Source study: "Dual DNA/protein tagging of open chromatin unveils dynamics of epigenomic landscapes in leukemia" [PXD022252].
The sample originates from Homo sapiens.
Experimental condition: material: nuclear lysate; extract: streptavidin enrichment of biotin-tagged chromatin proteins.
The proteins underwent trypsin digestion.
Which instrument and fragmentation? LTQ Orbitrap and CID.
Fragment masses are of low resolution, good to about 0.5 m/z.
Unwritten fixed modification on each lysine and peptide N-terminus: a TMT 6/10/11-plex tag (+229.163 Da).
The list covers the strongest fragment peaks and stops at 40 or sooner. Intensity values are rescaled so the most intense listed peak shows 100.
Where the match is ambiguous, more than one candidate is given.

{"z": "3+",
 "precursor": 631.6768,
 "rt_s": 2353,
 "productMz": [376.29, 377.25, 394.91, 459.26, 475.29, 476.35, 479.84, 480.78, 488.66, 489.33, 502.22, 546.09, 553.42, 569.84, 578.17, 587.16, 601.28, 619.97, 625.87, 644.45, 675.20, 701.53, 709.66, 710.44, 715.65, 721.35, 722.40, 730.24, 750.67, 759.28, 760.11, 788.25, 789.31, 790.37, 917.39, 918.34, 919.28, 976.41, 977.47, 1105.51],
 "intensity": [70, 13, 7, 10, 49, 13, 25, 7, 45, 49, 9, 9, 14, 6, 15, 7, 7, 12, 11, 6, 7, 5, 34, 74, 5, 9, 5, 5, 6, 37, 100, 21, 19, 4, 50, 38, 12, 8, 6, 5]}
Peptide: AYGPGIEPTGN(+0.98)MVK
Conf.: 95%
Not ruled out: none found
Calculated mass: 1892.0119 Da; Explained intensity: 54%; Taxon: Homo sapiens
Fragment matches:
y1 +K 376.29
y2 +V 475.29
y4 +N(+0.98)M 721.35
y7 +PTG 976.41
y7++ 488.66
y8 +E 1105.51
y8++ 553.42
b5 675.20
b7 +IE 917.39
b7++ 459.26
b11++ 644.45
b12++ +M 709.66
b13++ +V 759.28
y7-H2O++ 479.84
parent-H2O+++ 625.87
y1 M+1 377.25
y2 M+1 476.35
y4 M+1 722.40
b7 M+1 918.34
y7 M+1 977.47